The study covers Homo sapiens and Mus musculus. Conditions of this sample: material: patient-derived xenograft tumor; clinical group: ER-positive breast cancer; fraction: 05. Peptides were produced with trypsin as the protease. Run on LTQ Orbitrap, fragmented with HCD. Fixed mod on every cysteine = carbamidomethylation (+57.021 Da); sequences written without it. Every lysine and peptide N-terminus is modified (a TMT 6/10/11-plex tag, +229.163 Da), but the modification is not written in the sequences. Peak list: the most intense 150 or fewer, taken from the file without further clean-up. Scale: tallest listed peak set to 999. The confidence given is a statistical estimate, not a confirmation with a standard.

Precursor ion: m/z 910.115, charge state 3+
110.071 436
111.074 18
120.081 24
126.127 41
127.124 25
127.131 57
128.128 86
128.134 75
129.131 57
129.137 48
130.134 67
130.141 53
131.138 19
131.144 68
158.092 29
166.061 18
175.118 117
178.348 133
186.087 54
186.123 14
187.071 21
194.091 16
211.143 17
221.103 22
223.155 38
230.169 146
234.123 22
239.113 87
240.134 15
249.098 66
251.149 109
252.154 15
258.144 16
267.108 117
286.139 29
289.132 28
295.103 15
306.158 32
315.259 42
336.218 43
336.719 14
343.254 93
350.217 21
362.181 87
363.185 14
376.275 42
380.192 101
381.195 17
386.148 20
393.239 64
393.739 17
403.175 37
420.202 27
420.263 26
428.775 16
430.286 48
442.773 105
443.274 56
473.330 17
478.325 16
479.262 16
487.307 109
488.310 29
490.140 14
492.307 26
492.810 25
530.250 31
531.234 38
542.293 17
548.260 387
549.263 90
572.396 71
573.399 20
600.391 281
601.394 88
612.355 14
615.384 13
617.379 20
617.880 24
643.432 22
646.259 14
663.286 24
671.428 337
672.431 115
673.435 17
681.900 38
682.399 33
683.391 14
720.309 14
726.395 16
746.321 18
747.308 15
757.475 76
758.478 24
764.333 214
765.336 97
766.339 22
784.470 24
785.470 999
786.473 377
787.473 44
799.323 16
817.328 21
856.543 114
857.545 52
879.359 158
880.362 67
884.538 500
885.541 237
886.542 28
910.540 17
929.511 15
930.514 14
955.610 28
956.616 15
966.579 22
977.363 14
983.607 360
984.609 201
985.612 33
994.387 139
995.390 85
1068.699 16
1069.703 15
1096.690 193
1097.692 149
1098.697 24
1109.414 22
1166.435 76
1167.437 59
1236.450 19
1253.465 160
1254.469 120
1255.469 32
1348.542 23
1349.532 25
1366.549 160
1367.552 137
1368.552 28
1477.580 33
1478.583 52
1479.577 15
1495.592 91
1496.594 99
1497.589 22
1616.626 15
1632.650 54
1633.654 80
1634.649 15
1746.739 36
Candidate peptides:
1. LSGLANVVLHELSGDDDTDQNMR 99%
Modifications: only the fixed ones
Molecular formula: C110[13C]4H187N32[15N]O42S
Calculated mass: 2727.3337 Da
Matched intensity: 90%
Protein match: Golgin subfamily B member 1 (GOLGB1, Q14789)
Position in protein: 5-27
Species: Homo sapiens
Measured neutral mass: 2727.323 Da
Residues the ladder does not order: none
Fragment assignments:
Imm-H	110.071
Imm-H 13C	111.074
tag reporter	126.127
tag reporter	127.124
tag reporter	127.131
tag reporter	128.128
tag reporter	128.134
tag reporter	129.131
tag reporter	129.137
tag reporter	130.134
tag reporter	130.141
tag reporter	131.138
tag reporter	131.144
y1-NH3	158.092
y1	175.118
internal AN	186.087
internal LH-CO	223.155
intact tag	230.169
internal HE-CO	239.113
internal SGL-H2O	240.134
internal HE-H2O	249.098
internal LH	251.149
internal LH 13C	252.154
internal SGL	258.144
internal HE	267.108
y2-NH3	289.132
y2	306.158
a1	315.259
b1	343.254
internal VLH	350.217
internal LHE-H2O	362.181
internal LHE-H2O 13C	363.185
internal LHE	380.192
internal LHE 13C	381.195
y3-NH3	403.175
y3	420.202
b2	430.286
internal VLHE	479.262
b3	487.307
b3 13C	488.310
y4-H2O	530.250
y4-NH3	531.234
y4	548.260
y4 13C	549.263
a4	572.396
a4 13C	573.399
b4	600.391
b4 13C	601.394
b10++	617.379
b10++ 13C	617.880
a5	643.432
y5-NH3	646.259
y5	663.286
b5	671.428
b5 13C	672.431
b5 13C2	673.435
b11++	681.900
b11++ 13C	682.399
y6-H2O	746.321
y6-NH3	747.308
a6	757.475
a6 13C	758.478
y6	764.333
y6 13C	765.336
y6 13C2	766.339
b6	785.470
b6 13C	786.473
b6 13C2	787.473
a7	856.543
a7 13C	857.545
y7	879.359
y7 13C	880.362
b7	884.538
b7 13C	885.541
b7 13C2	886.542
a8	955.610
a8 13C	956.616
b8-NH3	966.579
y8-NH3	977.363
b8	983.607
b8 13C	984.609
b8 13C2	985.612
y8	994.387
y8 13C	995.390
a9	1068.699
a9 13C	1069.703
b9	1096.690
b9 13C	1097.692
b9 13C2	1098.697
y9	1109.414
y10	1166.435
y10 13C	1167.437
y11-NH3	1236.450
y11	1253.465
y11 13C	1254.469
y11 13C2	1255.469
y12-H2O	1348.542
y12-NH3	1349.532
y12	1366.549
y12 13C	1367.552
y12 13C2	1368.552
y13-H2O	1477.580
y13-H2O 13C	1478.583
y13-H2O 13C2	1479.577
y13	1495.592
y13 13C	1496.594
y13 13C2	1497.589
y14	1632.650
y14 13C	1633.654
y14 13C2	1634.649